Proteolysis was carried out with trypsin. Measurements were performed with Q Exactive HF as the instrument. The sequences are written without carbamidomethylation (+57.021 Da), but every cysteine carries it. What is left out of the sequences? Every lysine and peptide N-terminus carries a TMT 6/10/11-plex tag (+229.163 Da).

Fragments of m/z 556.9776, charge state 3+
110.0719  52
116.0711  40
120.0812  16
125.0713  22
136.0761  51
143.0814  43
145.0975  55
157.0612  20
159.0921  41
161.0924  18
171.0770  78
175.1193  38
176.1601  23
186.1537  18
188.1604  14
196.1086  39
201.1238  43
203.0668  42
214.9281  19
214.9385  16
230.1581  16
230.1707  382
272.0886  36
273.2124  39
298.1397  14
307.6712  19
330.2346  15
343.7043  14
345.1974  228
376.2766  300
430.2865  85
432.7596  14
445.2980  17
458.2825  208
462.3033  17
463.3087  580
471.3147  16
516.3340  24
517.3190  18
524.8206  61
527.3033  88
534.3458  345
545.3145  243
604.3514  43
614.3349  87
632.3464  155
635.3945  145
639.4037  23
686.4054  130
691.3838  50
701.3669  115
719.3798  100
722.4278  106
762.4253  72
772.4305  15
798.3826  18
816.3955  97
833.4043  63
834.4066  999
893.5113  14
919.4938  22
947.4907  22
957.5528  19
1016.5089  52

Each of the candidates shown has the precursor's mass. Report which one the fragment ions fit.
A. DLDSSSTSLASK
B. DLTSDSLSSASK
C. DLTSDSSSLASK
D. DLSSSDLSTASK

Select D (DLSSSDLSTASK). Matched b and y ions by option: 6 for A, 5 for B, 5 for C and 12 for D.

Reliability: 0.99
Labelled peaks: y1 at 376.2766 | y2 at 463.3087 | y3 at 534.3458 | y4 at 635.3945 | y5 at 722.4278 | b1 at 345.1974 | b2 at 458.2825 | b3 at 545.3145 | b4 at 632.3464 | b5 at 719.3798 | b6 at 834.4066 | b7 at 947.4907 | y2-H2O at 445.2980 | y3-H2O at 516.3340 | b3-H2O at 527.3033 | b4-H2O at 614.3349 | b5-H2O at 701.3669 | b6-H2O at 816.3955 | b8-H2O at 1016.5089 | a2 at 430.2865 | a3 at 517.3190 | a4 at 604.3514 | a5 at 691.3838 | a7 at 919.4938 | internal-LS at 201.1238 | internal-SD at 203.0668 | cleaved tag at 230.1707